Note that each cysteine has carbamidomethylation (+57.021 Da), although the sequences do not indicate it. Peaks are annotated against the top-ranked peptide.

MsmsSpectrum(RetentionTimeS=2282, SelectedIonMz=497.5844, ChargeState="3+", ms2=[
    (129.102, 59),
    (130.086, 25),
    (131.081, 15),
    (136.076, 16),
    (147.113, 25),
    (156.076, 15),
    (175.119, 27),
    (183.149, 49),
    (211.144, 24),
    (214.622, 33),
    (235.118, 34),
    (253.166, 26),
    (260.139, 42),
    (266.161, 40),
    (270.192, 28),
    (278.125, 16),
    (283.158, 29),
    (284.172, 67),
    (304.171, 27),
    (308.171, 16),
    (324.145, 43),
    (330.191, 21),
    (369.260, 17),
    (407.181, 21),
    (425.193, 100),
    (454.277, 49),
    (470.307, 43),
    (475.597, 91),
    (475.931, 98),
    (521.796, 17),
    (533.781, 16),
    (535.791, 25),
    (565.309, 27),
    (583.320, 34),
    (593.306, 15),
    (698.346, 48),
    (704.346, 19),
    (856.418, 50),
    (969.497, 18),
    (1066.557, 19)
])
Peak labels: y1 +K 147.11, y2 +H 284.17, y4 +GL 454.28, y5 +E 583.32, y6 +D 698.35, y8 +SA 856.42, y9 +L 969.50, y10 +P 1066.56, y10++ 533.78, b3 +TWH 425.19, y1-H2O 129.10, y1-NH3 130.09, y2-H2O 266.16, y5-H2O 565.31, y5-H2O++ 283.16, y11-H2O++ 593.31, b3-H2O 407.18, b6-H2O 704.35, a2 260.14, internal PL-CO 183.15, internal PL 211.14, internal HP 235.12, internal GLH 308.17, internal WH 324.15
Best match: TWHPLSADEGLHK, almost certain
Chemical formula: C67H99N19O20 | Precursor error: -0.0 ppm | Protein match: Collagen alpha-1(XIV) chain (COL14A1, Q05707) | Location: 643-655 | Protein's organism: Homo sapiens | Observed mass: 1489.731 Da | Residues the ladder does not order: T1-H3, S6-A7, G10-L11

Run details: The sample is from Homo sapiens. Sample details: clinical group: histologically normal; time: fetal; material: ovary; extract: basic reversed-phase peptide fractionation; method: basic reversed-phase fractionation, LTQ Orbitrap Elite; fraction: 21. Fragmentation technique: HCD.